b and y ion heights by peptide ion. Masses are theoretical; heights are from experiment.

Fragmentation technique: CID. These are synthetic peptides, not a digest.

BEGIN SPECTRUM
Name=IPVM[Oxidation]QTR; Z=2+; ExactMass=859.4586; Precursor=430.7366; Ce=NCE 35
m/z | relative abundance | Ion
---: | ---: | ---:
747.382 | 0.08 | y6
686.354 | 0.08 | b6
650.329 | 0.26 | y5
585.307 | 0.08 | b5
551.261 | 0.32 | y4
457.248 | 0.03 | b4
404.225 | 0.06 | y3
374.195 | 1.00 | y6++
325.668 | 0.76 | y5++
310.213 | 0.18 | b3
276.167 | 0.07 | y2
211.144 | 0.54 | b2
175.119 | 0.24 | y1
END SPECTRUM

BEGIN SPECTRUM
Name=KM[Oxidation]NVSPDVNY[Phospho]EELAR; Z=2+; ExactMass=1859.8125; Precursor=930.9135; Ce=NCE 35
m/z | relative abundance | Ion
---: | ---: | ---:
1686.708 | 0.04 | b14
1615.671 | 0.02 | b13
1585.689 | 0.12 | y13
1502.587 | 0.03 | b12
1471.646 | 0.10 | y12
1373.544 | 0.60 | b11
1372.578 | 0.72 | y11
1285.546 | 1.00 | y10
1244.502 | 0.02 | b10
1188.493 | 0.27 | y9
1073.466 | 0.46 | y8
1001.472 | 0.02 | b9
974.398 | 0.20 | y7
887.429 | 0.12 | b8
866.866 | 0.23 | y14++
860.355 | 0.16 | y6
843.858 | 0.03 | b14++
808.339 | 0.02 | b13++
793.348 | 0.05 | y13++
788.361 | 0.17 | b7
736.327 | 0.02 | y12++
687.276 | 0.09 | b11++
673.334 | 0.04 | b6
643.277 | 0.10 | y10++
617.325 | 0.07 | y5
576.281 | 0.13 | b5
537.237 | 0.02 | y8++
489.249 | 0.14 | b4
488.283 | 0.09 | y4
444.218 | 0.02 | b8++
390.181 | 0.02 | b3
359.240 | 0.06 | y3
276.138 | 0.02 | b2
END SPECTRUM

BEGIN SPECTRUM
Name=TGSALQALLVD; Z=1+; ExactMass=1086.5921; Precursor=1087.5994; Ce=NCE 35
m/z | relative abundance | Ion
---: | ---: | ---:
954.562 | 1.00 | b10
855.493 | 0.39 | b9
742.409 | 0.12 | b8
658.377 | 0.01 | y6
629.325 | 0.03 | b7
558.288 | 0.02 | b6
END SPECTRUM

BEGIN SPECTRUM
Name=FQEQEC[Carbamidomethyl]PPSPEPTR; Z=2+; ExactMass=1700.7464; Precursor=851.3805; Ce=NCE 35
m/z | relative abundance | Ion
---: | ---: | ---:
1527.642 | 0.02 | b13
1426.627 | 0.11 | y12
1329.542 | 0.10 | b11
1297.584 | 0.07 | y11
1169.526 | 0.11 | y10
1103.446 | 0.13 | b9
1040.483 | 0.25 | y9
1016.414 | 0.01 | b8
919.361 | 0.02 | b7
880.452 | 1.00 | y8
822.309 | 0.28 | b6
783.400 | 0.08 | y7
777.846 | 0.01 | y13++
713.817 | 0.06 | y12++
686.347 | 0.04 | y6
662.278 | 0.08 | b5
599.315 | 0.28 | y5
585.266 | 0.02 | y10++
533.235 | 0.03 | b4
440.730 | 0.02 | y8++
405.177 | 0.03 | b3
373.219 | 0.13 | y3
276.134 | 0.05 | b2
END SPECTRUM

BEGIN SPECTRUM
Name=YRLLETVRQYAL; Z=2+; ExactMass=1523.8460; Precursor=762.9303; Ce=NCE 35
m/z | relative abundance | Ion
---: | ---: | ---:
1205.689 | 0.46 | y10
1092.605 | 0.22 | y9
1031.600 | 0.08 | b8
979.521 | 0.35 | y8
875.499 | 0.21 | b7
850.478 | 0.60 | y7
776.430 | 0.06 | b6
749.430 | 0.13 | y6
697.383 | 1.00 | b11++
681.399 | 0.13 | y11++
675.382 | 0.76 | b5
661.864 | 0.30 | b10++
650.362 | 0.27 | y5
603.348 | 0.16 | y10++
580.333 | 0.21 | b9++
546.806 | 0.06 | y9++
546.340 | 0.19 | b4
516.303 | 0.49 | b8++
494.261 | 0.06 | y4
490.264 | 0.16 | y8++
438.253 | 0.02 | b7++
433.256 | 0.02 | b3
425.743 | 0.02 | y7++
366.202 | 0.03 | y3
320.172 | 0.11 | b2
END SPECTRUM

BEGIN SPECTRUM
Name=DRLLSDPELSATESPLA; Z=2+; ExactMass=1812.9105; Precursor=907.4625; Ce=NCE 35
m/z | relative abundance | Ion
---: | ---: | ---:
1542.790 | 0.02 | y15
1514.733 | 0.64 | b14
1429.706 | 0.15 | y14
1427.701 | 0.42 | b13
1316.622 | 0.07 | y13
1298.659 | 0.17 | b12
1229.590 | 0.07 | y12
1197.611 | 0.36 | b11
1126.574 | 0.25 | b10
1114.563 | 0.51 | y11
1039.542 | 0.60 | b9
1017.510 | 0.03 | y10
926.458 | 0.15 | b8
888.467 | 0.09 | y9
862.939 | 1.00 | b16++
849.949 | 0.06 | y16++
806.397 | 0.24 | b15++
797.415 | 0.23 | b7
775.383 | 0.30 | y8
757.870 | 0.17 | b14++
714.354 | 0.03 | b13++
700.362 | 0.77 | b6
688.351 | 0.14 | y7
649.833 | 0.01 | b12++
617.314 | 0.14 | y6
599.309 | 0.06 | b11++
585.336 | 0.15 | b5
516.266 | 0.04 | y5
498.303 | 0.14 | b4
387.224 | 0.24 | y4
385.219 | 0.02 | b3
300.192 | 0.31 | y3
272.135 | 0.01 | b2
END SPECTRUM

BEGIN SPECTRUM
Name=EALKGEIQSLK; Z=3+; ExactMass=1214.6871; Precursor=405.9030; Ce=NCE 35
m/z | relative abundance | Ion
---: | ---: | ---:
588.372 | 0.36 | y5
508.311 | 0.20 | y9++
475.287 | 1.00 | y4
451.769 | 0.65 | y8++
387.721 | 0.80 | y7++
347.229 | 0.62 | y3
314.669 | 0.09 | b6++
294.689 | 0.29 | y5++
260.197 | 0.05 | y2
238.147 | 0.22 | y4++
147.113 | 0.05 | y1
END SPECTRUM

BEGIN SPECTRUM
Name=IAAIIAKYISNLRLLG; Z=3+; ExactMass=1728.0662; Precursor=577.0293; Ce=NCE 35
m/z | relative abundance | Ion
---: | ---: | ---:
957.613 | 0.03 | b9
844.529 | 0.06 | b8
827.524 | 0.10 | b15++
808.498 | 0.16 | y15++
772.980 | 1.00 | y14++
772.468 | 0.16 | y7
770.982 | 0.41 | b14++
737.461 | 0.21 | y13++
714.440 | 0.05 | b13++
685.436 | 0.05 | y6
681.466 | 0.36 | b7
680.919 | 0.34 | y12++
636.390 | 0.03 | b12++
624.377 | 0.14 | y11++
588.859 | 0.03 | y10++
571.393 | 0.01 | y5
553.371 | 0.03 | b6
522.826 | 0.02 | b10++
482.334 | 0.05 | b5
479.310 | 0.03 | b9++
458.309 | 0.06 | y4
386.737 | 0.02 | y7++
369.250 | 0.10 | b4
341.237 | 0.06 | b7++
256.166 | 0.07 | b3
185.128 | 0.05 | b2
END SPECTRUM